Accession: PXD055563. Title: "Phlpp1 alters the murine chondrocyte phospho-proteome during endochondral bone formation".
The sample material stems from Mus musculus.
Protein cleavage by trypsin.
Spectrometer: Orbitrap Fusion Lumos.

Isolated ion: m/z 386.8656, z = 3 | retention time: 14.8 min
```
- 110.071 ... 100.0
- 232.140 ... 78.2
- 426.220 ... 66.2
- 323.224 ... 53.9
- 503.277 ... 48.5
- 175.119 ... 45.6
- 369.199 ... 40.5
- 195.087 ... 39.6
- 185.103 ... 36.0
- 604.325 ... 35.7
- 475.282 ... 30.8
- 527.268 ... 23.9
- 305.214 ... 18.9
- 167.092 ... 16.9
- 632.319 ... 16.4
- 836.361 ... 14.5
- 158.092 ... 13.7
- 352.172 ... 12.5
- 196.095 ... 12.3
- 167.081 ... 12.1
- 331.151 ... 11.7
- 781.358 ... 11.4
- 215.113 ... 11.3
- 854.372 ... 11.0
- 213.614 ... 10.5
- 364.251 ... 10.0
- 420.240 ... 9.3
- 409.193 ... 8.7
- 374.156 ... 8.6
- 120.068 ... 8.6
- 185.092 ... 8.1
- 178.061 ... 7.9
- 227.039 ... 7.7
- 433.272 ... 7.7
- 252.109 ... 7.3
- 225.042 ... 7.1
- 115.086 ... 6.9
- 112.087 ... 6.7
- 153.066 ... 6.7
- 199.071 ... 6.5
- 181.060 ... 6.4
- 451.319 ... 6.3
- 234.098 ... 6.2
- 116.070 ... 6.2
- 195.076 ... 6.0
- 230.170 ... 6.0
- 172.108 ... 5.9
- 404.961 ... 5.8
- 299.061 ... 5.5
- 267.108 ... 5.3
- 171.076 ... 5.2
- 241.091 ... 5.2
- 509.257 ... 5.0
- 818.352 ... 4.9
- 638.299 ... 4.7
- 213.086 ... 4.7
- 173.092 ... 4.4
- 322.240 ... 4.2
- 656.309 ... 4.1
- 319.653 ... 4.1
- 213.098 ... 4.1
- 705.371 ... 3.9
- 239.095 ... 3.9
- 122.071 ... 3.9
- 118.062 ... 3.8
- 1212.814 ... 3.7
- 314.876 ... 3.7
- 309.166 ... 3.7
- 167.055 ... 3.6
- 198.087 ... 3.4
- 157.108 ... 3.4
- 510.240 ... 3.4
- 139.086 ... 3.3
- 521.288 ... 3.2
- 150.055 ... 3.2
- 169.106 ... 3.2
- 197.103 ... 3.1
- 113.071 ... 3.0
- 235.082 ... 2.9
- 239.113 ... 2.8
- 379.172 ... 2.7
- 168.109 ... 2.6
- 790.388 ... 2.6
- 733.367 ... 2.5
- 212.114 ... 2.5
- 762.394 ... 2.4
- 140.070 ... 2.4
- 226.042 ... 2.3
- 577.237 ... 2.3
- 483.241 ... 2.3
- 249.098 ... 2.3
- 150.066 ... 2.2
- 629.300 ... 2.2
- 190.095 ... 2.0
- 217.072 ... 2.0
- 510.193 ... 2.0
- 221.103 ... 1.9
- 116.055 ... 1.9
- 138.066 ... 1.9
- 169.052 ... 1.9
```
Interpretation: [+304.2071]-Q[-17.0265]SETGHGR
Estimated confidence: 0.45
Annotated peaks: 175.119 y1 +R; 232.140 y2 +G; 369.199 y3 +H; 185.103 y3^2; 426.220 y4 +G; 213.614 y4^2; 527.268 y5 +T; 656.309 y6 +E; 503.277 b2 +[+304.2071]-Q[-17.0265]S; 632.319 b3 +E; 733.367 b4 +T; 790.388 b5 +G; 157.108 y1-H2O; 158.092 y1-NH3; 215.113 y2-NH3; 352.172 y3-NH3; 409.193 y4-NH3; 509.257 y5-H2O; 510.240 y5-NH3; 638.299 y6-H2O; 319.653 y6-H2O^2; 475.282 a2; 604.325 a3; 705.371 a4; 762.394 a5; 167.092 int(GH-CO); 195.087 int(GH); 252.109 int(GHG); 110.071 immonium H; 112.087 immonium R-NH3; 305.214 tag ion